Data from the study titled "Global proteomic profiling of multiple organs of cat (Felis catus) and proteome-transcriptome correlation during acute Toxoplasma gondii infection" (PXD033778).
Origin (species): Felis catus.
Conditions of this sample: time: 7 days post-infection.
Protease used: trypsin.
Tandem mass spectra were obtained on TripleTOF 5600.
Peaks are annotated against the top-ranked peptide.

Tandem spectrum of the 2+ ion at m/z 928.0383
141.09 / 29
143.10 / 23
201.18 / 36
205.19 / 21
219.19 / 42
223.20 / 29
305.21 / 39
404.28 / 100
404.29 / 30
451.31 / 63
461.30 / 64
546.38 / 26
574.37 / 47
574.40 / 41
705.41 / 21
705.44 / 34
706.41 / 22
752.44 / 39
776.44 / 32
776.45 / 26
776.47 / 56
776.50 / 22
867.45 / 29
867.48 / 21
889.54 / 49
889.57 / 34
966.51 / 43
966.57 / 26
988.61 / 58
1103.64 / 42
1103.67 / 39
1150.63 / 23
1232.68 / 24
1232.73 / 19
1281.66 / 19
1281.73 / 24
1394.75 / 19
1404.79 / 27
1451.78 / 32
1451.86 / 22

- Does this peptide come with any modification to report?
  Yes. On the peptide: an iTRAQ 8-plex tag on the N-terminus and an iTRAQ 8-plex tag on K12.

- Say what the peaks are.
  y1 451.31, y4 752.44, y5 867.48, y11 1451.78, b1 404.28, b2 461.30, b3 574.40, b5 776.47, b6 889.54, b7 988.61, b8 1103.64, b9 1232.68, b11 1404.79, a3 546.38, intact tag 305.21

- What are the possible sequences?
  [iTRAQ8plex]-VGLMAIVDEATK[iTRAQ8plex] (99%)

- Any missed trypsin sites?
  It has none.

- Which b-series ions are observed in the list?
  b1, b2, b3, b5, b6, b7, b8, b9 and b11.

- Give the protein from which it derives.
  Apolipoprotein A-I (APOA1, A0ABI7YH13), residues 300 to 311.

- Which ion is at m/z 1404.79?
  For m/z 1404.79, the assignment is b11: the first 11 residues (VGLMAIVDEAT), charge 1+.